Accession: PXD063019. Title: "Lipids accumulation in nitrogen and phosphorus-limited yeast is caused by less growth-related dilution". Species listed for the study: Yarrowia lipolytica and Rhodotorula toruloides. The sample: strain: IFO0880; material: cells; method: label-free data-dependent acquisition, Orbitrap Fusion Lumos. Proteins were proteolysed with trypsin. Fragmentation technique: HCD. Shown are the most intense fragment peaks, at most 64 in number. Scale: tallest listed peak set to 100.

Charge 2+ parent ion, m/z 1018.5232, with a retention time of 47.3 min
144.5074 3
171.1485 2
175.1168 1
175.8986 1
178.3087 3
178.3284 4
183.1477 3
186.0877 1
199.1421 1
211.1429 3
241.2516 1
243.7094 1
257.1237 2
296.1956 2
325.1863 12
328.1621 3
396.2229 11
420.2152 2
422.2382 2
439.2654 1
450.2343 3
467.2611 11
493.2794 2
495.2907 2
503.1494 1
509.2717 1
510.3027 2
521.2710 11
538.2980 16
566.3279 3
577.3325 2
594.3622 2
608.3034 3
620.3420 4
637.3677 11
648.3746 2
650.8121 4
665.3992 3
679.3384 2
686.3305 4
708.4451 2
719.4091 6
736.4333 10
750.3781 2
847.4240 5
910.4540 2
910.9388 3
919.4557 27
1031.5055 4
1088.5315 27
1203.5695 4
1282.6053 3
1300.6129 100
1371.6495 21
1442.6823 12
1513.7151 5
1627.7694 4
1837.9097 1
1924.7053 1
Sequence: VVPLNAAAPDGPSPAASTSASR, 99%
Mods: none; Molecular formula: C86H142N26O31; Mass error: -0.8 ppm; Matched intensity: 88%; Cleavages seen: 17 of 21; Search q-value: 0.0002; Precursor neutral mass: 2035.032 Da; Residues whose order the peaks leave open: P12-S13, S19-S21
Fragment annotation: a2 (171.1485), y1 (175.1168), internal PL-CO (183.1477), internal NA (186.0877), b2 (199.1421), internal PL (211.1429), internal NAA (257.1237), b3 (296.1956), internal PLN (325.1863), internal NAAA (328.1621), internal PLNA (396.2229), y4 (420.2152), internal PLNAA (467.2611), y5 (521.2710), internal PLNAAA (538.2980), b6-NH3 (577.3325), b6 (594.3622), y6 (608.3034), b7-NH3 (648.3746), y14++ (650.8121), b7 (665.3992), y7 (679.3384), y15++ (686.3305), a8 (708.4451), b8-NH3 (719.4091), b8 (736.4333), y8 (750.3781), y9 (847.4240), y20-H2O++ (910.4540), y20-NH3++ (910.9388), y20++ (919.4557), y11 (1031.5055), y12 (1088.5315), y13 (1203.5695), y14-H2O (1282.6053), y14 (1300.6129), y15 (1371.6495), y16 (1442.6823), y17 (1513.7151), y18 (1627.7694), y20 (1837.9097)